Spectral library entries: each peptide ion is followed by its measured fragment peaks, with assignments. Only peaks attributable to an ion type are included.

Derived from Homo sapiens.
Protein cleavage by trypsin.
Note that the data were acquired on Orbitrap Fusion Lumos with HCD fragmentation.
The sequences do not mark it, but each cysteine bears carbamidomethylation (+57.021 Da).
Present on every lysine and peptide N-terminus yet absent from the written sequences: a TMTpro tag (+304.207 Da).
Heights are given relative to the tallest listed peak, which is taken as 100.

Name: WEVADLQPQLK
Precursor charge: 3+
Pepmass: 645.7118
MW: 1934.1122
mass      Rel. Int. Ion
198.123   5         internal QP-CO
201.123   7         internal EV-CO
226.118   27        internal QP
229.118   4         internal EV
242.149   5         internal LQ
286.139   5         internal VAD
305.214   6         cleaved tag
339.202   5         internal LQP
386.748   9         y4-NH3++
395.261   38        y4++
451.319   53        y1+
491.293   10        b1+
564.403   52        y2+
620.336   45        b2+
675.435   9         y3-NH3+
692.462   10        y3+
719.404   29        b3+
789.514   85        y4+
790.439   16        b4+
900.546   6         y5-NH3+
905.467   100       b5+
990.556   3         a6+
1018.551  24        b6+
1118.614  4         a7+
1146.609  25        b7+
P(correct): 99%

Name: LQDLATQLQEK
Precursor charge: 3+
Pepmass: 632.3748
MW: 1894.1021
mass      Rel. Int. Ion
230.113   18        internal TQ
242.150   7         internal QL
305.214   6         cleaved tag
345.709   13        y3-H2O++
418.298   14        b1+
451.319   62        y1+
546.357   11        b2+
562.351   10        y2-H2O+
580.362   72        y2+
661.383   100       b3+
690.409   9         y3-H2O+
691.394   28        y3-NH3+
708.420   57        y3+
774.467   47        b4+
821.504   32        y4+
845.504   60        b5+
928.541   15        b6-H2O+
932.536   4         y5-NH3+
946.551   18        b6+
949.561   5         y5+
1056.599  8         b7-H2O+
1074.609  18        b7+
1187.693  5         b8+
P(correct): 99%